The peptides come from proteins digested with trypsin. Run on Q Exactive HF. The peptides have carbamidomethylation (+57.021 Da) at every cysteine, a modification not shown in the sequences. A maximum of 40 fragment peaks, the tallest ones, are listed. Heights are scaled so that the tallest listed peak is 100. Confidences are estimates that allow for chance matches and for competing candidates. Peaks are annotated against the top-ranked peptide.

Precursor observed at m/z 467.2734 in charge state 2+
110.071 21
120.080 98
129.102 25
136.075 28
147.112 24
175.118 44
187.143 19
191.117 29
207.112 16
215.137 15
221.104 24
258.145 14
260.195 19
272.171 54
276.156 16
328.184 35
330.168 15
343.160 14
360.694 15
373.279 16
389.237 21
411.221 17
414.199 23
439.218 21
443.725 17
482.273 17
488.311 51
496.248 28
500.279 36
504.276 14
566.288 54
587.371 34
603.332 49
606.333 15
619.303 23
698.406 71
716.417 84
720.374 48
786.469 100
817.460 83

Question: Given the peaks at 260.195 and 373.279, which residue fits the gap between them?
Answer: Between the peaks lies a gap of 113.084, matching leucine or isoleucine (L/I), for which the residue mass is 113.084.

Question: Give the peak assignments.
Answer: y(1) +K = 147.112; y(2) +L = 260.195; y(3) +I = 373.279; y(4) +D = 488.311; y(5) +V = 587.371; y(7) +AQ = 786.469; y(1)-H2O = 129.102; y(6)-NH3 = 698.406; a(2) = 191.117; int(VDI) = 328.184; int(QVD) = 343.160; int(AQVD) = 414.199; F immonium = 120.080

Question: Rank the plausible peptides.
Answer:
* FAQVDILK, probability 0.99

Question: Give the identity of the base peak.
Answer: The ion at m/z 786.469 is y(7), corresponding to the last 7 residues (AQVDILK), charge 1+.

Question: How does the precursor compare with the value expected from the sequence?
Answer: Calculated m/z: 467.2738; error: -0.9 ppm.

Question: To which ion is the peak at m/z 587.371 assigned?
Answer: It is y(5) at m/z 587.371: the last 5 residues (VDILK), charge 1+.

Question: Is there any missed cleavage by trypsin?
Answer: Missed sites: 0.